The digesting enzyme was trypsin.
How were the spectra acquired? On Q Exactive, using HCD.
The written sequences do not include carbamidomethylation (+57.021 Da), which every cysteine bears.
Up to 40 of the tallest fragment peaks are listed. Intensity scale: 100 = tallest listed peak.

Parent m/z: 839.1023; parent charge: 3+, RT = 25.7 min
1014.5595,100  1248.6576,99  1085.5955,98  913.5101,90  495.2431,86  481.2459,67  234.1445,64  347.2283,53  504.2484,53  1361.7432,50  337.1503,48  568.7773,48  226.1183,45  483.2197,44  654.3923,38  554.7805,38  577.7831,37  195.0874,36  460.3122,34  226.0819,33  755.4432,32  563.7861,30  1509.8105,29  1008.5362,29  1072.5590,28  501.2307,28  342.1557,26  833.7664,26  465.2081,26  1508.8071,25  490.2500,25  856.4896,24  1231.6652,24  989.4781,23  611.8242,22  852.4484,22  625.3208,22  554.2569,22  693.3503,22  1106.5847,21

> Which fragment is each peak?
y2 +SK: 234.1445
y3 +L: 347.2283
y4 +L: 460.3122
y6 +GH: 654.3923
y7 +T: 755.4432
y8 +T: 856.4896
y9 +G: 913.5101
y10 +T: 1014.5595
y11 +A: 1085.5955
y12 +Y: 1248.6576
y13 +L: 1361.7432
y14 +F: 1508.8071
y20++: 1072.5590
b4: 501.2307
b9++: 504.2484
b10++ +F: 577.7831
b2-H2O: 226.0819
b4-H2O: 483.2197
b5-H2O: 554.2569
b9-H2O: 989.4781
b9-H2O++: 495.2431
b10-H2O++: 568.7773
b11-H2O++: 625.3208
int. GH: 195.0874
int. GHF: 342.1557
y14 iso1: 1509.8105

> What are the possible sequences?
- ENKEALQGHFLYATGTTGHLLSK	99%

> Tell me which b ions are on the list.
b4, b9 and b10.

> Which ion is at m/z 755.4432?
m/z 755.4432, ion y7, the last 7 residues (TGHLLSK), charge 1+.

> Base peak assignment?
Ion y10 is the peak at m/z 1014.5595: the last 10 residues (TGTTGHLLSK), charge 1+.

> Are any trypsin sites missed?
No cut occurred after K3, so the count is 1.